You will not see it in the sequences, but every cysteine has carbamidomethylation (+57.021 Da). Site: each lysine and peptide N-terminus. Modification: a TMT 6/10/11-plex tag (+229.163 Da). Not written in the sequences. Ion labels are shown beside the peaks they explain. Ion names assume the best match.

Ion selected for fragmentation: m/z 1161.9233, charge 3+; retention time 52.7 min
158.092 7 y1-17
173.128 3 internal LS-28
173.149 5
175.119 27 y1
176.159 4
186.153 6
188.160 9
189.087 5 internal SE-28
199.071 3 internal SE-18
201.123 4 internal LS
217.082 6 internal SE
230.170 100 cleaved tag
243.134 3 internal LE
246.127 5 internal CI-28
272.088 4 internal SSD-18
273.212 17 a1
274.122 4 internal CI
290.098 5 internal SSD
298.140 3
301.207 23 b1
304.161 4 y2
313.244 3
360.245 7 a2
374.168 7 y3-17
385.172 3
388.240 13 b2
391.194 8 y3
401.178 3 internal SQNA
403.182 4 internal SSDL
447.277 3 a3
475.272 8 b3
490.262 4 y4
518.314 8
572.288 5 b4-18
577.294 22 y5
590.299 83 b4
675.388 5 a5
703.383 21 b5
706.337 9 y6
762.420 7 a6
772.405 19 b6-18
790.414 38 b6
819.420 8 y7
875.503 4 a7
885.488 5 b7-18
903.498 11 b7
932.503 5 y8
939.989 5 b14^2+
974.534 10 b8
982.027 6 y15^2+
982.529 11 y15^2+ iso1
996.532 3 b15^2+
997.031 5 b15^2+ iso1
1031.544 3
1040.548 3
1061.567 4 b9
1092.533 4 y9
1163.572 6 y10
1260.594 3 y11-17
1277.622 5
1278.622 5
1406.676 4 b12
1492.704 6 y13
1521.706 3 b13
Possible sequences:
* ASSDLSIASSEEDKLSQNACILESVSER	0.99
Mods: only the fixed ones
Formula: C138[13C]8H245N37[15N]2O56S
Calculated monoisotopic mass: 3482.7452 Da
Backbone bonds with an ion: 23 of 27
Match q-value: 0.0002
Protein's organism: Rattus norvegicus
Precursor neutral mass: 3482.748 Da
Residues whose order the peaks leave open: S10-E12, S16-N18

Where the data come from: Source organism: Rattus norvegicus. The digesting enzyme was trypsin. Setup: Orbitrap Fusion, HCD.